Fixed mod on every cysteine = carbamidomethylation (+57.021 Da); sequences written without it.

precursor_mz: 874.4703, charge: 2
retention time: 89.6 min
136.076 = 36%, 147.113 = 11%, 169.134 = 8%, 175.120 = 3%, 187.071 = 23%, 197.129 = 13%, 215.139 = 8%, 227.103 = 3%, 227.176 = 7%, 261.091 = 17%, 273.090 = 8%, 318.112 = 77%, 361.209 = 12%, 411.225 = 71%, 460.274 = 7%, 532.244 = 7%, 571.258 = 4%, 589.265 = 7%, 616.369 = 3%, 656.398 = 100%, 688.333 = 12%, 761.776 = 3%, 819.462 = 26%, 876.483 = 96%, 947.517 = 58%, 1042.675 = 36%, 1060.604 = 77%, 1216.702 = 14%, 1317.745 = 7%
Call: DAMLTGVLAGYPVVDVK
Assignment confidence: firm
Mods: none
Formula: C79H130N18O24S
Monoisotopic mass: 1746.9226 Da
Error: +2.0 ppm
Matched intensity: 89%
Backbone bonds with an ion: 13 of 16
Measured neutral mass: 1746.926 Da
Residues whose order the peaks leave open: D1-A2, P12-V13, D15-V16
Fragment annotation:
m/z 136.076: immonium Y
m/z 147.113: y1
m/z 169.134: int. PV-CO
m/z 187.071: b2
m/z 197.129: int. PV
m/z 215.139: int. LT
m/z 318.112: b3
m/z 361.209: y3
m/z 411.225: int. PVVD
m/z 460.274: y4
m/z 532.244: b5
m/z 571.258: b6-H2O
m/z 589.265: b6
m/z 656.398: y6
m/z 688.333: b7
m/z 819.462: y7
m/z 876.483: y8
m/z 947.517: y9
m/z 1060.604: y10
m/z 1216.702: y12
m/z 1317.745: y13

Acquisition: Digest: trypsin. Measurements were performed with Q Exactive as the instrument.